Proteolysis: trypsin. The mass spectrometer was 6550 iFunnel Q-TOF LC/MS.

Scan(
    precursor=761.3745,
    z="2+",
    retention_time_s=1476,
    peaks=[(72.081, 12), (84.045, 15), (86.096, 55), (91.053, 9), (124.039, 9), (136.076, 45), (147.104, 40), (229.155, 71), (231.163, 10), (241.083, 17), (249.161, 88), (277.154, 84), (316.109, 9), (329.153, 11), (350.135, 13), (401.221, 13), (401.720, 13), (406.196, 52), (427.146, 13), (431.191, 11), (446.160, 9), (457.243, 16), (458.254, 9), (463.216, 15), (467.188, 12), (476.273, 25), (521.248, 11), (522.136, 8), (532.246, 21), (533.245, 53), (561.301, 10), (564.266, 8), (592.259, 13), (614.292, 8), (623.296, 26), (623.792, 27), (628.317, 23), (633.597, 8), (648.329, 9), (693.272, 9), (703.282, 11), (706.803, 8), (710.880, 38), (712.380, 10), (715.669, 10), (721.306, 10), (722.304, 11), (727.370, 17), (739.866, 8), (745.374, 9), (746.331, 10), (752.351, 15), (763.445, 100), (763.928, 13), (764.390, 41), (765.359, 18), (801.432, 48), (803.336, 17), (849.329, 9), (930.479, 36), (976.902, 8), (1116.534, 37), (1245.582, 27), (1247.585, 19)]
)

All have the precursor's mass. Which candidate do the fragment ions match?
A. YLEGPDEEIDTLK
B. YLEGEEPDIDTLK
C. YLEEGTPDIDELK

B, that is, YLEGEEPDIDTLK. Match counts for b and y ions: 7 for A, 12 for B and 7 for C.

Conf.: fairly high, 90%
Explained peaks: 249.161 a2+, 277.154 b2+, 86.096 imm L/I, 406.196 b3+, 801.432 y7+, 136.076 imm Y, 1116.534 y10+, 930.479 y8+, 1245.582 y11+, 623.296 y11++, 476.273 y4+, 84.045 imm E-H2O, 463.216 b4+, 752.351 p-H2O++, 592.259 b5+, 401.221 y7++, 703.282 b6-H2O+, 721.306 b6+, 458.254 y4-H2O+, 564.266 a5+, 614.292 y11-H2O++